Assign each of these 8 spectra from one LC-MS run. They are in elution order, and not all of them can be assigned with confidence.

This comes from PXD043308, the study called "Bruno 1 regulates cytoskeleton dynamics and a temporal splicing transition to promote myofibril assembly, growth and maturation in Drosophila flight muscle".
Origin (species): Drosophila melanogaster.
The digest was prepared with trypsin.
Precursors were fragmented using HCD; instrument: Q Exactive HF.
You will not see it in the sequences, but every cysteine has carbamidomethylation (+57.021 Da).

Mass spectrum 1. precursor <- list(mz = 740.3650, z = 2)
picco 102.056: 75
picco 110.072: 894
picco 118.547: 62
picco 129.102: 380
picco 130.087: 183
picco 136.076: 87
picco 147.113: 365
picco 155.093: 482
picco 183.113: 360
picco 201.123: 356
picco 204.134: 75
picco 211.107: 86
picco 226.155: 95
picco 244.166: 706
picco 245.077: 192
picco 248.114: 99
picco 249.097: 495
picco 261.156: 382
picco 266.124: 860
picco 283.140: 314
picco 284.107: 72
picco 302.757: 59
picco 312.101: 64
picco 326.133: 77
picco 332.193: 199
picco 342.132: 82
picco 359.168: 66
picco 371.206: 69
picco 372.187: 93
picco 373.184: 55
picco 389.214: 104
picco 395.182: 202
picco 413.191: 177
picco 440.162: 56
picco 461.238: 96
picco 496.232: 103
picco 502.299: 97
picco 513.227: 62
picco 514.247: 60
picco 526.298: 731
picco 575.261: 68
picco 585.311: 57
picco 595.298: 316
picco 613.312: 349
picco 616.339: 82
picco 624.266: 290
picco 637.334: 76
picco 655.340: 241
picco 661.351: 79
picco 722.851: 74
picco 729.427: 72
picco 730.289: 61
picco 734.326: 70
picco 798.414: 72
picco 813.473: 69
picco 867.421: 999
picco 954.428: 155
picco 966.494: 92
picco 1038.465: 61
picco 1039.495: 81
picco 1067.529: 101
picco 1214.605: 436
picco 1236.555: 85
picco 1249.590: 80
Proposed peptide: HQFTVPDEPGQPK
Estimated confidence: 99%
Peak identities:
mz,ion
102.056,Imm-E
110.072,Imm-H
129.102,y1-H2O
130.087,y1-NH3
147.113,y1
183.113,internal-TV-H2O
201.123,internal-TV
226.155,y2-H2O
244.166,y2
245.077,internal-DE
248.114,b2-H2O
249.097,b2-NH3
266.124,b2
283.140,internal-PGQ
342.132,internal-PDE
395.182,b3-H2O
413.191,b3
496.232,b4-H2O
514.247,b4
526.298,y5
585.311,a5
595.298,b5-H2O
613.312,b5
624.266,internal-PDEPGQ
637.334,y6-H2O
655.340,y6
867.421,y8
954.428,b8
966.494,y9
1067.529,y10
1214.605,y11
1236.555,b11
Looks chimeric with: EVDEQM(+15.99)LNIQNK (2+), giving y2 261.156, y3 389.214, y4 502.299, y5 616.339, y6 729.427

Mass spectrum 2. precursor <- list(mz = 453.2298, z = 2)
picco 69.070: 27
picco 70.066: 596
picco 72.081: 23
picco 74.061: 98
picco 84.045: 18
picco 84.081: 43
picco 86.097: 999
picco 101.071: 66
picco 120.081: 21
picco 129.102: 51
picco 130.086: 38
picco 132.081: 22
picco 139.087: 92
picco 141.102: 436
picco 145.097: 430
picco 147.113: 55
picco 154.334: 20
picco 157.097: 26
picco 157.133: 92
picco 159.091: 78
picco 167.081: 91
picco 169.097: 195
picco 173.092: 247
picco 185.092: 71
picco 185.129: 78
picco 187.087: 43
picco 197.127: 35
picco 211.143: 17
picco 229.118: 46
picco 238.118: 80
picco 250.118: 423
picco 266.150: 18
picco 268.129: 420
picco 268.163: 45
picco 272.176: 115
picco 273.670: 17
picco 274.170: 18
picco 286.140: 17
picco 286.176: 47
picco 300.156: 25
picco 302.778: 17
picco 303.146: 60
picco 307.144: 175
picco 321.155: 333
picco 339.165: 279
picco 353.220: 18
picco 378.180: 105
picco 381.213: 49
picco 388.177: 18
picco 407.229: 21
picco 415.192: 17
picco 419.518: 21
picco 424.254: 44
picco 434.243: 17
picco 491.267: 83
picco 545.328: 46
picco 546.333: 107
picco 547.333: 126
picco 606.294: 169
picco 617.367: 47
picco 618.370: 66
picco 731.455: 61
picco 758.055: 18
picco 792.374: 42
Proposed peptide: IWDLACK
Estimated confidence: 99%
Peak identities:
mz,ion
84.081,Imm-K-NH3
86.097,Imm-L/I
129.102,y1-H2O
130.086,y1-NH3
147.113,y1
159.091,Imm-W
272.176,a2
300.156,internal-DLA
307.144,y2
378.180,y3
388.177,y6-NH3^2+
415.192,b3
491.267,y4
606.294,y5
792.374,y6

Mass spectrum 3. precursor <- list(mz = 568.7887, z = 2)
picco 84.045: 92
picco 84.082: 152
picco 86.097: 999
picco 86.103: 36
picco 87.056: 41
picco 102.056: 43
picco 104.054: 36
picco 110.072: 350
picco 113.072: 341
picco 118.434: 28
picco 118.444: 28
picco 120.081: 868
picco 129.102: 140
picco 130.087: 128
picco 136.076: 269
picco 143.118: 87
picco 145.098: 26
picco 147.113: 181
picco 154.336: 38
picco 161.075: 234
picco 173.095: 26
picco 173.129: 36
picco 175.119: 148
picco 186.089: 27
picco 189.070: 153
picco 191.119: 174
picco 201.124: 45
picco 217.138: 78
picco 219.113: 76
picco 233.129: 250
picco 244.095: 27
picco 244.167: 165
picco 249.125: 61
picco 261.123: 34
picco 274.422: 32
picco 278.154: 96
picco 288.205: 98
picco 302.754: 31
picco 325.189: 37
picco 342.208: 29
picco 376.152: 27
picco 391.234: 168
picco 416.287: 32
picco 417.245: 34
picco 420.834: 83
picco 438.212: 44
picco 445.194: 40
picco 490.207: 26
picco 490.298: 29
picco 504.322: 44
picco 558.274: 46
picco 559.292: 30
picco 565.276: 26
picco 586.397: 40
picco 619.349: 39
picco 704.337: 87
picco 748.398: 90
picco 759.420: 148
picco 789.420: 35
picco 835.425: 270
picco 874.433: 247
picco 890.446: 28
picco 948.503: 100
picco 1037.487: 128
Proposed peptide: GMLSEDILMK
Estimated confidence: 99%
Peak identities:
mz,ion
84.045,Imm-E-H2O
84.082,Imm-K-NH3
86.097,Imm-L/I
102.056,Imm-E
104.054,Imm-M
129.102,y1-H2O
130.087,y1-NH3
147.113,y1
161.075,a2
189.070,b2
278.154,y2
391.234,y3
445.194,internal-LSED
504.322,y4
619.349,y5
748.398,y6
835.425,y7
948.503,y8

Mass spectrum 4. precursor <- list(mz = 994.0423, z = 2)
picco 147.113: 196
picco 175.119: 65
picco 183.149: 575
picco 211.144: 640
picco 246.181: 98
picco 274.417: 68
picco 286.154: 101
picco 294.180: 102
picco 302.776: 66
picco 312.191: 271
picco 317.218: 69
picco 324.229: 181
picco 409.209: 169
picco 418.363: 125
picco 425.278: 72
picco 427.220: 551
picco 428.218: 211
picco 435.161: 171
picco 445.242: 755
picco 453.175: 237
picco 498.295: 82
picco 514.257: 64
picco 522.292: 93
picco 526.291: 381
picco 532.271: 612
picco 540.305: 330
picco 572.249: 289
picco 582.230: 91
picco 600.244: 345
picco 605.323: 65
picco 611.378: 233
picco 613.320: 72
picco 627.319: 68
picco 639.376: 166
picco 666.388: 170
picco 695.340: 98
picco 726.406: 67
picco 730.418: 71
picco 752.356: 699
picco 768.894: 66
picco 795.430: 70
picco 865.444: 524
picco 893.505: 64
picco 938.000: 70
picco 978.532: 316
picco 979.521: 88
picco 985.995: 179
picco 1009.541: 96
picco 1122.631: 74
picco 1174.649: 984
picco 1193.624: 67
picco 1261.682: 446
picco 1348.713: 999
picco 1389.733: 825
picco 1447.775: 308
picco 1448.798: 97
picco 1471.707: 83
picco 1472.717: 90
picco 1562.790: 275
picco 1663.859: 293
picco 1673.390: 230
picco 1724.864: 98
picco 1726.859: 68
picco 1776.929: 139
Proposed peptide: LPLTDVSSPVILGYSPNSK
Estimated confidence: 99%
Peak identities:
mz,ion
147.113,y1
183.149,a2
211.144,b2
294.180,internal-PLT-H2O
312.191,internal-PLT
324.229,b3
425.278,b4
427.220,internal-PLTD
428.218,y4-NH3
445.242,y4
514.257,y5-H2O
522.292,b5-H2O
526.291,internal-PLTDV
532.271,y5
540.305,b5
611.378,a6
613.320,internal-PLTDVS
639.376,b6
695.340,y6
726.406,b7
752.356,y7
795.430,b8-H2O
865.444,y8
978.532,y9
1122.631,b11
1174.649,y11
1261.682,y12
1348.713,y13
1447.775,y14
1562.790,y15
1663.859,y16
1776.929,y17

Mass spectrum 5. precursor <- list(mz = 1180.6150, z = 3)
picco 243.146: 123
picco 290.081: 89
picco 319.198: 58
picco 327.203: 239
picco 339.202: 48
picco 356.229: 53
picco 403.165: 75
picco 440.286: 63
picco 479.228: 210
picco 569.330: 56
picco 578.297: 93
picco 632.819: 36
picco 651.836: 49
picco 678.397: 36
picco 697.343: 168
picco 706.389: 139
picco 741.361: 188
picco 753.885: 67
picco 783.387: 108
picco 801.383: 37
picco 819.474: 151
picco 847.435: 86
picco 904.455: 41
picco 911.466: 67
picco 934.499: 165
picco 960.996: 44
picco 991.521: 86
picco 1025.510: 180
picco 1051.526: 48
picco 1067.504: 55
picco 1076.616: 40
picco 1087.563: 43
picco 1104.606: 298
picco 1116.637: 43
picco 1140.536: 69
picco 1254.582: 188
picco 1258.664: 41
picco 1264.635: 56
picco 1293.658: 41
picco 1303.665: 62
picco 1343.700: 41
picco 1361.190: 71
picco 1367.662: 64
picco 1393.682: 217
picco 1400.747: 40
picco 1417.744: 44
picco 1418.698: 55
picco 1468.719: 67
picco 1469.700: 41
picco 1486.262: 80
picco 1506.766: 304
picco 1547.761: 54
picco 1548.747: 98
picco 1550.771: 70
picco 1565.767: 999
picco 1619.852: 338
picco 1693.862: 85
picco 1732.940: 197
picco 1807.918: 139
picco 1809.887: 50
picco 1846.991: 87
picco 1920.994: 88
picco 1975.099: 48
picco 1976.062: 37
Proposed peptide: VVQIEHLDGICELIINKPTINDNGIYVCTAK
Estimated confidence: 99%
Peak identities:
mz,ion
243.146,internal-NK
290.081,internal-CE
319.198,y3
327.203,b3
356.229,internal-INK
403.165,internal-ICE
440.286,b4
479.228,y4
569.330,b5
578.297,y5
632.819,b11^2+
678.397,a6
697.343,b12^2+
706.389,b6
741.361,y6
753.885,b13^2+
783.387,y14^2+
819.474,b7
847.435,y15^2+
904.455,y16^2+
911.466,y8
934.499,b8
960.996,y17^2+
991.521,b9
1025.510,y9
1076.616,a10
1104.606,b10
1140.536,y10
1254.582,y11
1264.635,b11
1303.665,y23^2+
1343.700,b24^2+
1361.190,y24^2+
1367.662,y12
1393.682,b12
1468.719,y13
1486.262,y26^2+
1506.766,b13
1547.761,y14-H2O
1548.747,y14-NH3
1550.771,y27^2+
1565.767,y14
1619.852,b14
1693.862,y15
1732.940,b15
1807.918,y16
1846.991,b16
1920.994,y17

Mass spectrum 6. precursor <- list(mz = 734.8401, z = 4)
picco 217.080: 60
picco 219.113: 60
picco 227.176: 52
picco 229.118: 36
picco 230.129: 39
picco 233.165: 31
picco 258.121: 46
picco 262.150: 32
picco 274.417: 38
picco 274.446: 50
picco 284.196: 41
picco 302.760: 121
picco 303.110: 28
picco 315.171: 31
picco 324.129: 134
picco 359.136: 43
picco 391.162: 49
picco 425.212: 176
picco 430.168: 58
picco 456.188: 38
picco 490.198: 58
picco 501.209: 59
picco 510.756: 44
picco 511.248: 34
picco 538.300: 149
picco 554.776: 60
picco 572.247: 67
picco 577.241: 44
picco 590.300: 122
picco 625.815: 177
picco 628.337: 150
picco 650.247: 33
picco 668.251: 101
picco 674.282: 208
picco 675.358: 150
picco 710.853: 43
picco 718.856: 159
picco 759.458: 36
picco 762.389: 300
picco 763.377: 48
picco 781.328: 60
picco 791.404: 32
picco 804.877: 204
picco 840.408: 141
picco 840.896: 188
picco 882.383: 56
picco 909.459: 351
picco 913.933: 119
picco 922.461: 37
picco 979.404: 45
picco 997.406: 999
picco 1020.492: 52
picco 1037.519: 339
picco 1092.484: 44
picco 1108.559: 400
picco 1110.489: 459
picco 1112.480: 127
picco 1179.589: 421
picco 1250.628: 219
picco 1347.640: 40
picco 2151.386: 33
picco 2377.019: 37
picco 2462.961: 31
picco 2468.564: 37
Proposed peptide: DAHPCSLTDIFAGDWAAAQFSHLYSR
Estimated confidence: 99%
Peak identities:
mz,ion
217.080,internal-TD
219.113,internal-FA
229.118,internal-DI
262.150,y2
324.129,b3
359.136,internal-GDW
391.162,b7^2+
425.212,y3
490.198,b9-H2O^2+
510.756,y8-NH3^2+
538.300,y4
554.776,y9^2+
590.300,y10^2+
625.815,y11^2+
668.251,b6
674.282,internal-PCSLTD
675.358,y5
718.856,y12^2+
762.389,y6
781.328,b7
804.877,y14^2+
840.408,y15^2+
882.383,b8
909.459,y7
913.933,y16^2+
979.404,b9-H2O
997.406,b9
1020.492,y8-NH3
1037.519,y8
1092.484,b10-H2O
1108.559,y9
1110.489,b10
1179.589,y10
1250.628,y11

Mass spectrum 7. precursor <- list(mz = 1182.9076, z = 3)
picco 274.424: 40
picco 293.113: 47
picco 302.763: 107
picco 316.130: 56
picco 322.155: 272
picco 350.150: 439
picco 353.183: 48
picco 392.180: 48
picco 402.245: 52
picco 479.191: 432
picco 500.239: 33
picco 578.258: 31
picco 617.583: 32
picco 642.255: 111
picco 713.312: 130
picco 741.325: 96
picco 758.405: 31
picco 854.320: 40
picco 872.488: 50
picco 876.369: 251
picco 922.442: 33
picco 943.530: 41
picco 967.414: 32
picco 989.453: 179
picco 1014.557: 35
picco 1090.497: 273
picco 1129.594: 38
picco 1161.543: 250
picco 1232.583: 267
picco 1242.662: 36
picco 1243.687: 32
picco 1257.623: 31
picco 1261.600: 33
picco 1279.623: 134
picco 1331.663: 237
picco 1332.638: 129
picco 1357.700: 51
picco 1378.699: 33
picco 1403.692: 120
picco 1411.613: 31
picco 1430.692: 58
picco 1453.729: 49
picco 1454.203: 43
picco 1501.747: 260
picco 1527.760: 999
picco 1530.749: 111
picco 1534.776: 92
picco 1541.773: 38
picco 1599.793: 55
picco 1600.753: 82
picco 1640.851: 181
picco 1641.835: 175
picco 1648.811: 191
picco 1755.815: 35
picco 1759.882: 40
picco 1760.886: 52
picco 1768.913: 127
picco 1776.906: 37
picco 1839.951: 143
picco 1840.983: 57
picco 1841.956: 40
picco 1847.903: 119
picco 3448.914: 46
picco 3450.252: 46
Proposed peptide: YWEYVYEDSMDLIAKLPVVAATIYCNTYR
Estimated confidence: 99%
Peak identities:
mz,ion
293.113,internal-EY
316.130,internal-WE
322.155,a2
350.150,b2
392.180,internal-EYV
479.191,b3
578.258,internal-WEYV
642.255,b4
713.312,y5
741.325,b5
876.369,y6
989.453,y7
1090.497,y8
1161.543,y9
1232.583,y10
1257.623,y22^2+
1279.623,b22^2+
1331.663,y11
1403.692,y24^2+
1430.692,y12
1527.760,y13
1534.776,y26^2+
1640.851,y14
1768.913,y15
1839.951,y16
Looks chimeric with: EVAAFAQFGSDLDAATQQLLNR (2+), giving y3 402.245, y8 943.530, y10 1129.594, y12 1357.700

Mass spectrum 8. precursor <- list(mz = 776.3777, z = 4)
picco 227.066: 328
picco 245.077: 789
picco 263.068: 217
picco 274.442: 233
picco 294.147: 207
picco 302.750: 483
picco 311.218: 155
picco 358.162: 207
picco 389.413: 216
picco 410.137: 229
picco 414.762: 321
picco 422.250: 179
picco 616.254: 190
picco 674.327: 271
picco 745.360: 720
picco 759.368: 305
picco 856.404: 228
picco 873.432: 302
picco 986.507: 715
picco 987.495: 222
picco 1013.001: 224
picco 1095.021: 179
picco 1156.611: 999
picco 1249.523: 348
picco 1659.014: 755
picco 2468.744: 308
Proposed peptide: EDLVDM(+15.99)FIVHTMEEIQGLIQAHDQFK
Estimated confidence: 80%
Could also be: EDLVDMFIVHTM(+15.99)EEIQGLIQAHDQFK 10%
Peak identities, taking the likeliest candidate:
mz,ion
227.066,b2-H2O
245.077,b2
263.068,internal-DM(+15.99)
358.162,b3
410.137,internal-DM(+15.99)F
674.327,y5
745.360,y6
856.404,y7-NH3
873.432,y7
986.507,y8
1013.001,y17^2+
1156.611,y10